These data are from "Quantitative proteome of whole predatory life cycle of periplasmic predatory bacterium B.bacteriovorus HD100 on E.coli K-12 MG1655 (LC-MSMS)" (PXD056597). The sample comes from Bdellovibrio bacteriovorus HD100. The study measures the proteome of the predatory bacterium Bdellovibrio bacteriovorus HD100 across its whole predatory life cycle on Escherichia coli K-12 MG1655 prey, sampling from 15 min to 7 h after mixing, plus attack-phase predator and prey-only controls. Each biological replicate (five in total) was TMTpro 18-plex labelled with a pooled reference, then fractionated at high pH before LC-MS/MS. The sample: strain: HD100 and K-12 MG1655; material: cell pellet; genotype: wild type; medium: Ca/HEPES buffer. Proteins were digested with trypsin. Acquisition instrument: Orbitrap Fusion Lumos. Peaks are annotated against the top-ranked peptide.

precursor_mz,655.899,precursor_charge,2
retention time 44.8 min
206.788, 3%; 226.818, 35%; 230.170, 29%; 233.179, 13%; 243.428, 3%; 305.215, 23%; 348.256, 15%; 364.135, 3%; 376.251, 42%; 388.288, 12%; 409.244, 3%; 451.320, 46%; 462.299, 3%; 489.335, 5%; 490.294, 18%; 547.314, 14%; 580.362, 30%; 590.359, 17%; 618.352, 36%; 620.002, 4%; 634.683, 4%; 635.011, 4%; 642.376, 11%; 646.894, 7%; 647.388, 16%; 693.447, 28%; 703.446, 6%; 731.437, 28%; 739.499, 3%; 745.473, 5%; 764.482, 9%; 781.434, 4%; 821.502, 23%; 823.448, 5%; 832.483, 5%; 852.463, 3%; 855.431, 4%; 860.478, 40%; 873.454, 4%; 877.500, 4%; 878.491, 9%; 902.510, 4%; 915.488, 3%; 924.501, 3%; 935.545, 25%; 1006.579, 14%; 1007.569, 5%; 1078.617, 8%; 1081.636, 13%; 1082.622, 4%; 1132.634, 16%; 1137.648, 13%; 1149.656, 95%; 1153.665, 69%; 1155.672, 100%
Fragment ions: {"cleaved tag": 305.215, "a1": 348.256, "b1": 376.251, "y1": 451.320, "a2": 462.299, "b2": 490.294, "b3": 547.314, "y2": 580.362, "a4": 590.359, "b4": 618.352, "prec-H2O 2+": 646.894, "prec-NH3 2+": 647.388, "y3": 693.447, "a5": 703.446, "b5": 731.437, "y4": 764.482, "y5": 821.502, "a6": 832.483, "b6": 860.478, "y6": 935.545}
Proposed peptide: (tmtpro)-ANGALEK(tmtpro)
Match confidence: 0.99
Modified residues: a TMTpro tag on the N-terminus and a TMTpro tag on K7
Molecular formula: C45[13C]14H101N11[15N]4O17
Calculated monoisotopic mass: 1309.7851 Da
Explained intensity: 45%
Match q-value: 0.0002
Protein: SigmaB regulation protein RsbU (B9G79_15580, A0A1Z3NBN1)